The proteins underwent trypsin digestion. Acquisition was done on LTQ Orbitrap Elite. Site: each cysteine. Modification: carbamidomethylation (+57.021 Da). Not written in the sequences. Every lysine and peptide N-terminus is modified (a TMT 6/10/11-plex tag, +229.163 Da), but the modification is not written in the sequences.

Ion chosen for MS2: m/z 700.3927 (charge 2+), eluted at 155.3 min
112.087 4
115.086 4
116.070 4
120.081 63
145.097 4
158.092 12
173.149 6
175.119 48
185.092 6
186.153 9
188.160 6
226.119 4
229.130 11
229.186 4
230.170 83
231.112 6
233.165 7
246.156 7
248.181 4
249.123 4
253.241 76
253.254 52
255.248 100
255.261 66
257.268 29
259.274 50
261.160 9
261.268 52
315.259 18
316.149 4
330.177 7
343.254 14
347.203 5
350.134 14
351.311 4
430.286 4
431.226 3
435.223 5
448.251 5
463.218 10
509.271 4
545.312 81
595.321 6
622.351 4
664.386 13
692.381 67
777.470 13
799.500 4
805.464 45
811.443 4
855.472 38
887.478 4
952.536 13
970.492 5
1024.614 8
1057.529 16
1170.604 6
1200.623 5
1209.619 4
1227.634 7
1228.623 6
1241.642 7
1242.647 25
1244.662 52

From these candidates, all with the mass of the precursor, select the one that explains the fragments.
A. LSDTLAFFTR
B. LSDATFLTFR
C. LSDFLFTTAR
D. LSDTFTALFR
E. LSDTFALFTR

Candidate C, LSDFLFTTAR.

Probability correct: 99%
Peaks accounted for:
* 230.170 = cleaved tag
* 545.312 = b3
* 692.381 = b4
* 120.081 = Imm-F
* 175.119 = y1
* 805.464 = b5
* 855.472 = y7
* 315.259 = a1
* 1057.529 = y9
* 350.134 = int SDF
* 343.254 = b1
* 777.470 = a5
* 664.386 = a4
* 952.536 = b6
* 158.092 = y1-NH3
* 229.130 = y2-NH3
* 463.218 = int SDFL
* 246.156 = y2
* 330.177 = y3-NH3
* 595.321 = y5
* 970.492 = y8
* 347.203 = y3
* 448.251 = y4
* 430.286 = b2
* 112.087 = Imm-R-NH3
* 431.226 = y4-NH3